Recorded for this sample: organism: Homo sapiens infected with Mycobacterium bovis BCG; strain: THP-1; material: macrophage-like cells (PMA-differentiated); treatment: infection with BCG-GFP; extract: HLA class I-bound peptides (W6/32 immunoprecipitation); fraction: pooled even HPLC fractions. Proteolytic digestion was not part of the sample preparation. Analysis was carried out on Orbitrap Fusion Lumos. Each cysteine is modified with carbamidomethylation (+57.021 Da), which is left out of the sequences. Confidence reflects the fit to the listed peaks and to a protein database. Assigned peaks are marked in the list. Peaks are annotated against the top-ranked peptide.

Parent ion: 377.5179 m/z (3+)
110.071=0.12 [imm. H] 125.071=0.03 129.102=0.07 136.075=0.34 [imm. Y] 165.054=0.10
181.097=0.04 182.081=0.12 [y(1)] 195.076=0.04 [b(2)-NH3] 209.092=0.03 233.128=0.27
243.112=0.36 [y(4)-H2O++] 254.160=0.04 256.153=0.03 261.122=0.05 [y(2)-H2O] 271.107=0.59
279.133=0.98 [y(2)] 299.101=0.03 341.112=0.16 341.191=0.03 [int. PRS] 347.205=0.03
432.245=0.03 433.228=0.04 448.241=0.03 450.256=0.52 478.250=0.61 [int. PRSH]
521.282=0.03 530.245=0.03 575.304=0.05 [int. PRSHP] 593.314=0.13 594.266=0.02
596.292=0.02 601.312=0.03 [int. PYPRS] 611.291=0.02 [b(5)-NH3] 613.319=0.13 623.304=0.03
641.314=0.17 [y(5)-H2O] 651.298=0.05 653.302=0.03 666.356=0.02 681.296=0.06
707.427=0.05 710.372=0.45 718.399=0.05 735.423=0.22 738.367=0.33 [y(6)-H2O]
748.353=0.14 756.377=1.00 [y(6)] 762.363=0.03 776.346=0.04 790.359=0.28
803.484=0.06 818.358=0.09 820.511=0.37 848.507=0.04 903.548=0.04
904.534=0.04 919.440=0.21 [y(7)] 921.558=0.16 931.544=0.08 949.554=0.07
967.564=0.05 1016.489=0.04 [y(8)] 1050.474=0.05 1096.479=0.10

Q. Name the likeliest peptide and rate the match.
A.
* NPYPRSHPY [secure]

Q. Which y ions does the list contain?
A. y1, y2, y6, y7 and y8.